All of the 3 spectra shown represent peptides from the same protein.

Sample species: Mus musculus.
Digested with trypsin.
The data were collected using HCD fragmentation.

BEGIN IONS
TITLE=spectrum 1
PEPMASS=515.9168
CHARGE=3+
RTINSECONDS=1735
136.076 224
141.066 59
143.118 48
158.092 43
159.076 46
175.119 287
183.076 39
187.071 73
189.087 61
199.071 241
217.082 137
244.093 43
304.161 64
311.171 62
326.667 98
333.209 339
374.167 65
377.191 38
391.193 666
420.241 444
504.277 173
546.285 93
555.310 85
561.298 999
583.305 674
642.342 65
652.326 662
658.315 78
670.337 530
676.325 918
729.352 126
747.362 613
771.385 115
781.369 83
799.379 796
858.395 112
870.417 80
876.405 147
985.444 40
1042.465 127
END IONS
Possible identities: {"[TMTpro]-DYSEADGLSER": "99%"}
Annotated peaks: 175.119 -> y1, 304.161 -> y2, 391.193 -> y3, 504.277 -> y4, 561.298 -> y5, 676.325 -> y6, 747.362 -> y7, 876.405 -> y8, 420.241 -> b1, 583.305 -> b2, 670.337 -> b3, 799.379 -> b4, 870.417 -> b5, 985.444 -> b6, 1042.465 -> b7, 158.092 -> y1-NH3, 374.167 -> y3-NH3, 658.315 -> y6-H2O, 729.352 -> y7-H2O, 858.395 -> y8-H2O, 652.326 -> b3-H2O, 781.369 -> b4-H2O, 555.310 -> a2, 642.342 -> a3, 771.385 -> a4, 159.076 -> int AD-CO, 187.071 -> int AD, 189.087 -> int SE-CO, 199.071 -> int SE-H2O, 217.082 -> int SE, 244.093 -> int ADG, 136.076 -> Imm-Y

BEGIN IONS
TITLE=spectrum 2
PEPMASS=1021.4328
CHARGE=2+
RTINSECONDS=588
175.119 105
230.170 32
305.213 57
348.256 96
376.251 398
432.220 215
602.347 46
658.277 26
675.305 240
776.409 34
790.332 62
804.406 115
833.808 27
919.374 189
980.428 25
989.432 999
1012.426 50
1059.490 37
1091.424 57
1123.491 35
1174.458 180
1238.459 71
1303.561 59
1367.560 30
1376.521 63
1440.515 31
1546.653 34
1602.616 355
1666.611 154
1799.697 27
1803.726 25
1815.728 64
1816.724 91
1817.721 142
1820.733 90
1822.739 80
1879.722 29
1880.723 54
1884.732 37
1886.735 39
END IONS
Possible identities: {"[TMTpro]-APESDM[Oxidation]GDEDQDQER": "99%"}
Annotated peaks: 175.119 -> y1, 432.220 -> y3, 675.305 -> y5, 790.332 -> y6, 919.374 -> y7, 1091.424 -> y9, 1238.459 -> y10, 1440.515 -> y12, 1666.611 -> y14, 833.808 -> y14 2+, 376.251 -> b1, 602.347 -> b3, 804.406 -> b5, 1123.491 -> b8, 1367.560 -> b10, 658.277 -> y5-NH3, 1174.458 -> y10-CH4SO, 1376.521 -> y12-CH4SO, 1602.616 -> y14-CH4SO, 1059.490 -> b8-CH4SO, 1303.561 -> b10-CH4SO, 1546.653 -> b12-CH4SO, 348.256 -> a1, 776.409 -> a5, 989.432 -> parent-CH4SO 2+, 1012.426 -> parent-H2O 2+, 305.213 -> whole tag

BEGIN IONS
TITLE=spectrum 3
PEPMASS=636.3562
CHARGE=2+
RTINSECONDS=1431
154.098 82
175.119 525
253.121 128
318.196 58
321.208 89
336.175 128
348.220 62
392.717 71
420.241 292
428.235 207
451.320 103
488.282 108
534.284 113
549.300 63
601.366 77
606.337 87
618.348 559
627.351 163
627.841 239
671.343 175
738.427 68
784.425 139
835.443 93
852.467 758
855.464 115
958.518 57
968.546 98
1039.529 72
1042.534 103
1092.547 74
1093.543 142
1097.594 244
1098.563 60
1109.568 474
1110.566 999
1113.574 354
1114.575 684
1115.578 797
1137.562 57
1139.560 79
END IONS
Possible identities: {"[TMTpro]-DNHLAIER": "99%"}
Annotated peaks: 175.119 -> y1, 488.282 -> y4, 601.366 -> y5, 738.427 -> y6, 852.467 -> y7, 420.241 -> b1, 534.284 -> b2, 671.343 -> b3, 784.425 -> b4, 392.717 -> b4 2+, 855.464 -> b5, 428.235 -> b5 2+, 968.546 -> b6, 1097.594 -> b7, 549.300 -> b7 2+, 835.443 -> y7-NH3, 627.351 -> parent-H2O 2+, 627.841 -> parent-NH3 2+

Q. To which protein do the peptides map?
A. Band 4.1-like protein 1 (Epb41l1, Q9Z2H5).

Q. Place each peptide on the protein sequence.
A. DYSEADGLSER (67-77), APESDMGDEDQDQER (575-589), DNHLAIER (596-603).

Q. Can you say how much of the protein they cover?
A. They cover 4% of the protein, 34 of its 879 residues.